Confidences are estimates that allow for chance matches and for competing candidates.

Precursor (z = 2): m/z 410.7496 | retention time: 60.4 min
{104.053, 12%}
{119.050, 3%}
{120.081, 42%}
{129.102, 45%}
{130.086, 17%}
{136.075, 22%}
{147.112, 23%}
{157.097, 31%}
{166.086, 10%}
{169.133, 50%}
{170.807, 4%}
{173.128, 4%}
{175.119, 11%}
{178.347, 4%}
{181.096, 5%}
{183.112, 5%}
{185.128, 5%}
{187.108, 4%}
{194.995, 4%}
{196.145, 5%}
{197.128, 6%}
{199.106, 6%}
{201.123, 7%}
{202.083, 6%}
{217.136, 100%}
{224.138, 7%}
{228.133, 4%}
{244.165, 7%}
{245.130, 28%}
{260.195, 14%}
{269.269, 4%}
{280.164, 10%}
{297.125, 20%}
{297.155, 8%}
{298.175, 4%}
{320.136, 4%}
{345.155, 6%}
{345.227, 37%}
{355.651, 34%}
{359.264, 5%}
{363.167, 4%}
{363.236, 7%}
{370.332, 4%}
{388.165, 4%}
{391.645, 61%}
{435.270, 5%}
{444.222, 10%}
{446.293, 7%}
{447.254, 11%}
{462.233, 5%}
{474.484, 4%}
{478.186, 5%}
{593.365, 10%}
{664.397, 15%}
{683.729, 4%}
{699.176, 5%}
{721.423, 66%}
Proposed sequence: VGAFSVLK
Probability: 0.99
Bond coverage: 7 of 7; Measured neutral mass: 819.485 Da
Peak identities: [(120.081, "immonium F"), (129.102, "a2"), (130.086, "y1-NH3"), (147.112, "y1"), (157.097, "b2"), (228.133, "b3"), (260.195, "y2"), (359.264, "y3"), (363.167, "int GAFS"), (444.222, "b5-H2O"), (446.293, "y4"), (462.233, "b5"), (593.365, "y5"), (664.397, "y6"), (721.423, "y7")]

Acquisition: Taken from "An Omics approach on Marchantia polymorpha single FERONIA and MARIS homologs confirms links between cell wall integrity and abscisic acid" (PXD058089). Sample species: Marchantia polymorpha. Recorded for this sample: run type: fraction series; material: thallus with rhizoids; pooled conditions: Tak-1, Tak-2, Mpfer-1, Mpmri-1; extract: strong cation exchange fractionation; fraction: SCX fraction 6. Enzymatic digestion was performed using trypsin. The instrument was Q Exactive Plus, and the fragmentation method was HCD.